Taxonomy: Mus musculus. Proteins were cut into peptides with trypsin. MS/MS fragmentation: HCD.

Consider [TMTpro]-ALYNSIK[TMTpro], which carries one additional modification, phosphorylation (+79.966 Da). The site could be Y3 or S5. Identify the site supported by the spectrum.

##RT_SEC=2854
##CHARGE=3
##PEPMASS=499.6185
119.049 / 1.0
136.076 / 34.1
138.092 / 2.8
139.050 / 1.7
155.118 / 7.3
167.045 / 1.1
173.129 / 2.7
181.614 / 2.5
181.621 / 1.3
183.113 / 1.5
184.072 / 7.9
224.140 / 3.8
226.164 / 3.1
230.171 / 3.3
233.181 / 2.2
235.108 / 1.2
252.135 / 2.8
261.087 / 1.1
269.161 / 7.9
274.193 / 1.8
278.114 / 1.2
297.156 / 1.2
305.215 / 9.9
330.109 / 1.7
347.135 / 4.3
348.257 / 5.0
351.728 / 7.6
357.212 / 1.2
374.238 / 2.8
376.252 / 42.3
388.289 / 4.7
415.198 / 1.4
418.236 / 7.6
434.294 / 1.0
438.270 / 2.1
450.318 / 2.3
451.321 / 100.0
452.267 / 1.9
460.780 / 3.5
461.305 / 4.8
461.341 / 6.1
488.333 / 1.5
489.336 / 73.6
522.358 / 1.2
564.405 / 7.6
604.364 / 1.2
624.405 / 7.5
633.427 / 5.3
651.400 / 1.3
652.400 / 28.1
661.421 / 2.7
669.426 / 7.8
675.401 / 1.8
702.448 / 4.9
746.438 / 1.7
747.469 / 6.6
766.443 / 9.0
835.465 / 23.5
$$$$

The observation of b3 at 652.400 and b4 at 766.443 is consistent with S5 and inconsistent with Y3. The modification is on S5: [TMTpro]-ALYNS[Phospho]IK[TMTpro].

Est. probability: 0.99
Fragment annotation:
immonium Y 136.076
y1++ 226.164
y2-NH3++ 274.193
int(YN) 278.114
cleaved tag 305.215
a1 348.257
y4-H3PO4++ 374.238
b1 376.252
y1-NH3 434.294
y1 451.321
a2 461.341
b2 489.336
y2 564.405
a3 624.405
y3-H3PO4 633.427
b3 652.400
y4-H3PO4 747.469
b4 766.443
b5-H3PO4 835.465